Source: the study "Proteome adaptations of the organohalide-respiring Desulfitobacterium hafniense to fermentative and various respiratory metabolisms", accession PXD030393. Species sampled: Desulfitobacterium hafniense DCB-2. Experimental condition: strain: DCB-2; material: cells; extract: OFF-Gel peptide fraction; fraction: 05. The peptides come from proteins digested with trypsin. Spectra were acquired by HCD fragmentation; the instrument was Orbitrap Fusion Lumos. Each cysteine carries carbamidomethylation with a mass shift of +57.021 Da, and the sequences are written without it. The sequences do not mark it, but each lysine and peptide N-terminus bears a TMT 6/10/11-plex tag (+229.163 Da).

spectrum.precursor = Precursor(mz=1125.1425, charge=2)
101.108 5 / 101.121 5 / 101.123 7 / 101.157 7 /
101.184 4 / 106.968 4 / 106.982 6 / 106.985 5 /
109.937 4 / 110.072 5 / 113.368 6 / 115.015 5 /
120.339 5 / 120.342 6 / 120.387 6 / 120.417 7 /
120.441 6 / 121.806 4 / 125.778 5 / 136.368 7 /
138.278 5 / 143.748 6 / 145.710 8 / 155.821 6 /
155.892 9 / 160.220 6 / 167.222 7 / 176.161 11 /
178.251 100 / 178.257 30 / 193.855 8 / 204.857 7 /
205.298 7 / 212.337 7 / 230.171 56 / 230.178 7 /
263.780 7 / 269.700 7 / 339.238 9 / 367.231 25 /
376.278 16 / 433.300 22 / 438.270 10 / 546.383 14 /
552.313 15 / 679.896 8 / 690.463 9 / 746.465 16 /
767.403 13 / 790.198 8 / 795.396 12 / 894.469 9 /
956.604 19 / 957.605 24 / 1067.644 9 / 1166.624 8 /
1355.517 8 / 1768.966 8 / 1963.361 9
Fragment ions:
110.072	imm H
230.171	intact tag
339.238	a1
367.231	b1
376.278	y1
433.300	y2
438.270	b2
546.383	y3
552.313	b3
746.465	y5
767.403	a5
795.396	b5
894.469	b6
956.604	y7
1067.644	y8-NH3
Peptide call: HANNEVGTIQPIAEIGK, confident
Modified residues: only the fixed ones
Error: +5.5 ppm
Intensity explained: 37%
Cleavages seen: 10 of 16
Source protein: Cysteine desulfurase IscS (iscS, B8FQR1)
Location: 148-164
Species: Desulfitobacterium hafniense
Order not fixed by the main ion series: N4-E5, G7-Q10, P11-I12, A13-E14